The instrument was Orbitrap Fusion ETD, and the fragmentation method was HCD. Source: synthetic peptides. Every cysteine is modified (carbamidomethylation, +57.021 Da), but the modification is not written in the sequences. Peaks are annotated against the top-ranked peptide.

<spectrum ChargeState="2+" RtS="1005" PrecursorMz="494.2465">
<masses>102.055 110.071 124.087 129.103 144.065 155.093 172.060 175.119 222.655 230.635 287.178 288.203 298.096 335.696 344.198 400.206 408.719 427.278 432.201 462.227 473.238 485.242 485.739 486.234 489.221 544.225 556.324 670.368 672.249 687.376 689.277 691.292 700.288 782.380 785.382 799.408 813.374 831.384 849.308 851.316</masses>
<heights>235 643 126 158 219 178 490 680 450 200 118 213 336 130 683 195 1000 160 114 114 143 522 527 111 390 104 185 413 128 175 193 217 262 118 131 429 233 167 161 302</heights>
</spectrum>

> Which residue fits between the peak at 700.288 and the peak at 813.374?
They sit 113.086 apart, and that matches leucine or isoleucine (L/I) (residue mass 113.084).

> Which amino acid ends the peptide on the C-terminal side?
Arginine [R].

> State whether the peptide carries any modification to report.
Yes. To report: acetylation on the N-terminus.

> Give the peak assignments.
175.119 [y1]; 288.203 [y2]; 287.178 [y4^2+]; 344.198 [y5^2+]; 408.719 [y6^2+]; 172.060 [b1]; 700.288 [b5]; 813.374 [b6]; 427.278 [y3-NH3]; 556.324 [y4-NH3]; 670.368 [y5-NH3]; 799.408 [y6-NH3]; 400.206 [y6-NH3^2+]; 144.065 [a1]; 785.382 [a6]; 485.242 [precursor-H2O^2+]; 102.055 [imm E]; 485.739 [precursor-H2O^2+ isotope]

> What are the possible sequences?
(ac)-EENERLR
ID confidence: probable, 90%
Alternative assignments: none